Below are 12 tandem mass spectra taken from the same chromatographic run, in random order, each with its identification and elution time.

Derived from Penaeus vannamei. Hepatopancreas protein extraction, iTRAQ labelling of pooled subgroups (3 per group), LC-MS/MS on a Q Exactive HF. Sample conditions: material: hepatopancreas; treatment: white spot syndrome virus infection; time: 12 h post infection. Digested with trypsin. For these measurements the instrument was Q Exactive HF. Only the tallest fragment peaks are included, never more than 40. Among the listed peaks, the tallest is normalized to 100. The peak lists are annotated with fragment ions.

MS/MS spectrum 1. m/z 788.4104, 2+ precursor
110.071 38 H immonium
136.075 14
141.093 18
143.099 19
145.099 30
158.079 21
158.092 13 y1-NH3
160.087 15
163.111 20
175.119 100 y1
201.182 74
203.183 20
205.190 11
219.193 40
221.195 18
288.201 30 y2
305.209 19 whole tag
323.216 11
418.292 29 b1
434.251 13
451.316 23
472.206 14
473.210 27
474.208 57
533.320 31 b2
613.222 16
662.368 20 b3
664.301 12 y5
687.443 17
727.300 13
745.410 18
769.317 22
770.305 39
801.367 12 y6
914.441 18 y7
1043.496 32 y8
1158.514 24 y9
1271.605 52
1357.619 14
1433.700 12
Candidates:
* (itraq8)-LDELHSC(cam)EIR (99%)
RT: 34.3 min

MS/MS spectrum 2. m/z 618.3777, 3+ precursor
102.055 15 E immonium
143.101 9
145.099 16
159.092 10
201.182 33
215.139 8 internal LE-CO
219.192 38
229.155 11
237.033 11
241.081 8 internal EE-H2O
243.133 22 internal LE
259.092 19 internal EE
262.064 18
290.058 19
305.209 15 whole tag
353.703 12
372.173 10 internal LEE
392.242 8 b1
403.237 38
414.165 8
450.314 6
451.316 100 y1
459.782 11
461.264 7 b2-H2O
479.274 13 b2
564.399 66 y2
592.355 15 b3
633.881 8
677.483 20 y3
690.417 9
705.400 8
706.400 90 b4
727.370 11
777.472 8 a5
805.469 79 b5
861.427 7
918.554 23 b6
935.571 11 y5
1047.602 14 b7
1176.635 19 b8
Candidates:
* (itraq8)-SSLNVLEELLK(itraq8) (99%)
RT: 55.6 min

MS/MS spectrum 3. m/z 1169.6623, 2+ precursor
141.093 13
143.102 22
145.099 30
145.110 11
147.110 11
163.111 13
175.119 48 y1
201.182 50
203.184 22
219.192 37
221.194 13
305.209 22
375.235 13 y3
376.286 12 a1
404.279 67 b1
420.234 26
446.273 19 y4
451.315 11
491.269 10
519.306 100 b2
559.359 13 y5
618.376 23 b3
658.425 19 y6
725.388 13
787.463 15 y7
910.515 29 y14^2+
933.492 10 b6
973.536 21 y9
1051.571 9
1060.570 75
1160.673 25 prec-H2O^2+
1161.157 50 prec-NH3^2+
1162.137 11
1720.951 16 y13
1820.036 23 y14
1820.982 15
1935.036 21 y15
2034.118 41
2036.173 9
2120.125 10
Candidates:
* (itraq8)-VDVSNNK(itraq8)GEEVLATVR (99%)
RT: 37.5 min

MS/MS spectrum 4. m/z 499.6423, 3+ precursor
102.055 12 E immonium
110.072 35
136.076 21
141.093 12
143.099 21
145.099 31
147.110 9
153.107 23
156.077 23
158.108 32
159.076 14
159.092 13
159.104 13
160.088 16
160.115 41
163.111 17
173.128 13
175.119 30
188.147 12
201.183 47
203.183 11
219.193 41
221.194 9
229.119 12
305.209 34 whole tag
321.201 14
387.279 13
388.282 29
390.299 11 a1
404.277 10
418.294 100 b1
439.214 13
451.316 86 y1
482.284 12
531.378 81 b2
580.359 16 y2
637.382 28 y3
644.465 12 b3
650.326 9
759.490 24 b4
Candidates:
* (itraq8)-ILLDTGEK(itraq8) (99%)
RT: 38.3 min

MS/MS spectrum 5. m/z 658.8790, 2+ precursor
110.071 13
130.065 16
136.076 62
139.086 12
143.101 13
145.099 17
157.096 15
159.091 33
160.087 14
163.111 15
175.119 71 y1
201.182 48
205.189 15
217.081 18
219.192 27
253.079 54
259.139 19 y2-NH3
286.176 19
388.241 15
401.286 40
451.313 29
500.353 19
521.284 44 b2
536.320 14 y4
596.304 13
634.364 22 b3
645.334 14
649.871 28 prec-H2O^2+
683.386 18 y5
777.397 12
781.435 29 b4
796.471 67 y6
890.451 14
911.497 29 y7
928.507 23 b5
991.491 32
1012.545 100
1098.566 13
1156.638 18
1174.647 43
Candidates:
* (itraq8)-TDIFFLTR (99%)
RT: 52.0 min

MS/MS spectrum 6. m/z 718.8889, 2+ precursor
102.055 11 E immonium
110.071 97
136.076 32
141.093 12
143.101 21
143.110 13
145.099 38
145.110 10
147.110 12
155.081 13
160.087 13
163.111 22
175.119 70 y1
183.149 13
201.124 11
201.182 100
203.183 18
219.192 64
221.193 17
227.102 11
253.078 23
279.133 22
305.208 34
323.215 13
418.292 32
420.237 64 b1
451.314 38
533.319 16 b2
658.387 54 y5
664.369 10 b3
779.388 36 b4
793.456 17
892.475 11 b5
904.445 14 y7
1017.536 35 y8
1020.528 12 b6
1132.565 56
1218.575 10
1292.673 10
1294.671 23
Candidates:
* (itraq8)-DLMDLQLER (99%)
RT: 44.4 min

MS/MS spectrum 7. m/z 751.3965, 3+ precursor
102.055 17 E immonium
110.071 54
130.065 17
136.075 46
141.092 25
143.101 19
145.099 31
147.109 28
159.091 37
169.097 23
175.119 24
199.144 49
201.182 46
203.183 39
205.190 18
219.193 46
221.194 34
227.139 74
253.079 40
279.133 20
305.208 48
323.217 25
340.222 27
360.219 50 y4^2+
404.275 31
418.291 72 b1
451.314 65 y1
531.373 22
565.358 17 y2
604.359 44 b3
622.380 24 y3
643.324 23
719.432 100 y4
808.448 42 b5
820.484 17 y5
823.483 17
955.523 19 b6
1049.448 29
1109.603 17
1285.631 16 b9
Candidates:
* (itraq8)-IADFGFSNEFTPGNK(itraq8) (99%)
RT: 51.2 min

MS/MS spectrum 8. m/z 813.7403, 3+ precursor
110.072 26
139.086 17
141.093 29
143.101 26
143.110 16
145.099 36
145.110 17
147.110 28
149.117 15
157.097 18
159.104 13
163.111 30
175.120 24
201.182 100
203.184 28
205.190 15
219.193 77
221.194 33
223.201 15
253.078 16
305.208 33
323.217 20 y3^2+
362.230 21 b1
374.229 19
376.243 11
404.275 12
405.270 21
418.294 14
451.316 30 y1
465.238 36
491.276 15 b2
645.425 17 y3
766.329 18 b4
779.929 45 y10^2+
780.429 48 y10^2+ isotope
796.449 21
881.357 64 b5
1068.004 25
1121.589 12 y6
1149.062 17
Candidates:
* (itraq8)-GEC(cam)DDPLQVC(cam)C(cam)RPPK(itraq8) (99%)
RT: 30.7 min

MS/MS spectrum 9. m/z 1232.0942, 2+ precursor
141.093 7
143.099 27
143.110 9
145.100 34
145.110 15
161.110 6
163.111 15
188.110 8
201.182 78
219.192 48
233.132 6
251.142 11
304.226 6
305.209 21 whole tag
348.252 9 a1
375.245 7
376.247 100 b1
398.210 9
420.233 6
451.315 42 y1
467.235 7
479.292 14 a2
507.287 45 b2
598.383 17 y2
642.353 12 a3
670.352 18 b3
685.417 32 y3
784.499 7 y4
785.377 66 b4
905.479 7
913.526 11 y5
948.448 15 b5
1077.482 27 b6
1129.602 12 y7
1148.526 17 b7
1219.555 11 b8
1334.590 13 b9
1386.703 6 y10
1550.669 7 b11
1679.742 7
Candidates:
* (itraq8)-AMYDYEAADTDEVSFK(itraq8) (99%)
RT: 42.6 min

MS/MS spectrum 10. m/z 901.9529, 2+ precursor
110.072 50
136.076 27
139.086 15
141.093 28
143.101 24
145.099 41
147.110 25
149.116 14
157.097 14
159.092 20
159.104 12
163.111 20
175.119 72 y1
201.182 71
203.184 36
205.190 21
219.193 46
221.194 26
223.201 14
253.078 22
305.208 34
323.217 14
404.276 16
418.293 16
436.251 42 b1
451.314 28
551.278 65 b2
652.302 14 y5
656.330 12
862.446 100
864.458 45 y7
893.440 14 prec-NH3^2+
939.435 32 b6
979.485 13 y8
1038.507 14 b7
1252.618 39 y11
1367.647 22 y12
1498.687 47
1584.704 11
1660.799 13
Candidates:
* (itraq8)-MDSSVDVIFNSER (99%)
RT: 46.1 min

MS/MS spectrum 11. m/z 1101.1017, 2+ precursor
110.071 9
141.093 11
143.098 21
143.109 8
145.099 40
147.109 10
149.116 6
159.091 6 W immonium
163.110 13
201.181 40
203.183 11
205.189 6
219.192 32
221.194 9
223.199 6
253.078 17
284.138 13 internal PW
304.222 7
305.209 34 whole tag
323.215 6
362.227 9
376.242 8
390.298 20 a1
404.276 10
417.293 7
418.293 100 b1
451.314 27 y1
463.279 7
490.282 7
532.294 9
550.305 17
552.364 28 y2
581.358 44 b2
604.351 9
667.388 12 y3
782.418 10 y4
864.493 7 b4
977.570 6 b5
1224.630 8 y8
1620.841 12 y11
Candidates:
* (itraq8)-IYPWINSQIDDTK(itraq8) (99%)
RT: 50.1 min

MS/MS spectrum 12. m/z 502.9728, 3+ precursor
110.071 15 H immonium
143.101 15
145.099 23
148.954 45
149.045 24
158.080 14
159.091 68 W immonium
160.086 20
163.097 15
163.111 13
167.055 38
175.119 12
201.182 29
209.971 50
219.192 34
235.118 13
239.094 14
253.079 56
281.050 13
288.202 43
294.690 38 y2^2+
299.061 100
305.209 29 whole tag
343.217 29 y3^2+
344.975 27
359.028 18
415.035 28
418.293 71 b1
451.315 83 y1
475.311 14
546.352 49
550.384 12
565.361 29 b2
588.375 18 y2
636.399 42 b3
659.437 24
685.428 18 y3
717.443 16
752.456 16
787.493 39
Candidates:
* (itraq8)-IFAWPHK(itraq8) (95%)
RT: 43.8 min